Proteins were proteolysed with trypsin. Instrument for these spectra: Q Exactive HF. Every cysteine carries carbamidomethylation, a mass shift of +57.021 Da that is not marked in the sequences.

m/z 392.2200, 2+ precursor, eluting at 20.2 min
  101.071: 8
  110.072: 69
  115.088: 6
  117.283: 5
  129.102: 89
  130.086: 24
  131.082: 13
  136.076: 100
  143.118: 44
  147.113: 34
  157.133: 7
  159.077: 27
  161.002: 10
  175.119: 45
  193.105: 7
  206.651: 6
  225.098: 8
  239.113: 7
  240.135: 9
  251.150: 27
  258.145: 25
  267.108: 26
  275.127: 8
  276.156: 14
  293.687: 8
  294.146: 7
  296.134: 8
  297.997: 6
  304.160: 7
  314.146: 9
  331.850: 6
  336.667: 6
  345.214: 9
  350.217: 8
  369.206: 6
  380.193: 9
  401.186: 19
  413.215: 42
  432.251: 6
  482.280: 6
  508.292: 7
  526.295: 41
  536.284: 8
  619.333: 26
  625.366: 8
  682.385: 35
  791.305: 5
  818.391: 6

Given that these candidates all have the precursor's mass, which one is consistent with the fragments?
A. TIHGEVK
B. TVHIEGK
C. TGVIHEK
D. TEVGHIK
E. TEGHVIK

Which one? C, TGVIHEK.

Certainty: 99%
Peak assignments:
147.113: y1
276.156: y2
413.215: y3
526.295: y4
625.366: y5
682.385: y6
159.077: b2
258.145: b3
508.292: b5
129.102: y1-H2O
130.086: y1-NH3
240.135: b3-H2O
131.082: a2
350.217: VIH internal
380.193: IHE internal
110.072: imm(H)